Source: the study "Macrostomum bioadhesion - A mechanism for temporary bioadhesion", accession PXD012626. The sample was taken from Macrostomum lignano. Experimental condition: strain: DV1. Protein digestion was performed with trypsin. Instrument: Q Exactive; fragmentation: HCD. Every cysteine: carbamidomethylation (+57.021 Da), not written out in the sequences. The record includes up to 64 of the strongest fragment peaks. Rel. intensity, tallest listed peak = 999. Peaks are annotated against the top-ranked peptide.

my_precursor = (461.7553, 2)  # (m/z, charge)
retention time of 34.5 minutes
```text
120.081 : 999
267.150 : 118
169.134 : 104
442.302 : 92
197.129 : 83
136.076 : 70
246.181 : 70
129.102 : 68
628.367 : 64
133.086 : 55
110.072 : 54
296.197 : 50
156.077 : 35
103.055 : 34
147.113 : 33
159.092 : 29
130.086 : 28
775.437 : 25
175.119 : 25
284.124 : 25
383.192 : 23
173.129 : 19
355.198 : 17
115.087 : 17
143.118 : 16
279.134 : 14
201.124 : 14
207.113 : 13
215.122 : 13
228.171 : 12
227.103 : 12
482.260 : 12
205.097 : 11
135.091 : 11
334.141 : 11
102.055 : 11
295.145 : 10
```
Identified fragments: 147.113 is y1+ +K, 246.181 is y2+ +V, 442.302 is y4+ +PV, 628.367 is y6+ +GE, 775.437 is y7+ +F, 295.145 is b2+ +FF, 129.102 is y1-H2O+, 130.086 is y1-NH3+, 228.171 is y2-H2O+, 267.150 is a2+, 169.134 is internal-PV-CO, 197.129 is internal-PV, 205.097 is internal-FG, 227.103 is internal-EP, 284.124 is internal-GEP, 296.197 is internal-PVV, 334.141 is internal-FGE, 383.192 is internal-GEPV, 102.055 is Imm-E, 120.081 is Imm-F
Proposed sequence: FFGEPVVK (confidence 99%)
Elemental formula: C46H67N9O11; Explained intensity: 81%; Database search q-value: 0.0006; Residues whose order the peaks leave open: G3-E4, P5-V6